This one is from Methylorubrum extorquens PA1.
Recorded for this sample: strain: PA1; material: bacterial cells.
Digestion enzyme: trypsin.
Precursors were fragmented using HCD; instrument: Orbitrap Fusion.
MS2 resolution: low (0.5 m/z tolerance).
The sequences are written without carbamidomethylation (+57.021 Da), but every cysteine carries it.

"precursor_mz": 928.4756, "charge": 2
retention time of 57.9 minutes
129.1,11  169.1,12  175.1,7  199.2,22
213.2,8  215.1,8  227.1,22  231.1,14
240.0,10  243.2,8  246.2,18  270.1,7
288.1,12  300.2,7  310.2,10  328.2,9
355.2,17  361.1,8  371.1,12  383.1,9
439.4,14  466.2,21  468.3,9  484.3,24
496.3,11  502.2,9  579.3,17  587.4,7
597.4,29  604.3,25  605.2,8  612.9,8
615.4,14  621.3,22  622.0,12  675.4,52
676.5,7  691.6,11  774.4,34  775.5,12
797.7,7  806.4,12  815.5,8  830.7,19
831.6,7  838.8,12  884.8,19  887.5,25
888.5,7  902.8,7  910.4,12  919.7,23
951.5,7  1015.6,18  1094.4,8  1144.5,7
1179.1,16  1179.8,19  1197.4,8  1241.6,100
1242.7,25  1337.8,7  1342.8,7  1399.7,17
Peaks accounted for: y1 +R = 175.1; y2 +A = 246.2; y3 +D = 361.1; y5 +NE = 604.3; y6 +A = 675.4; y7 +V = 774.4; y8 +I = 887.5; y9 +Q = 1015.6; y10 +E = 1144.5; y11 +P = 1241.6; y11(2+) = 621.3; y12 +T = 1342.8; y13 +G = 1399.7; y15(2+) +TE = 815.5; b2 +IL = 227.1; b3 +T = 328.2; b6 +EGT = 615.4; b3-H2O = 310.2; b4-H2O = 439.4; b5-H2O = 496.3; b6-H2O = 597.4; b9-H2O = 951.5; a2 = 199.2; a3 = 300.2; a6 = 587.4; p-H2O(2+) = 919.7; y5 iso1 = 605.2; y6 iso1 = 676.5; y7 iso1 = 775.5; y8 iso1 = 888.5; y11 iso1 = 1242.7
Leading candidate: ILTEGTPEQIVANEDAR, confident
Modifications: none
Observed mass: 1854.937 Da
Order taken from the database: N13-E14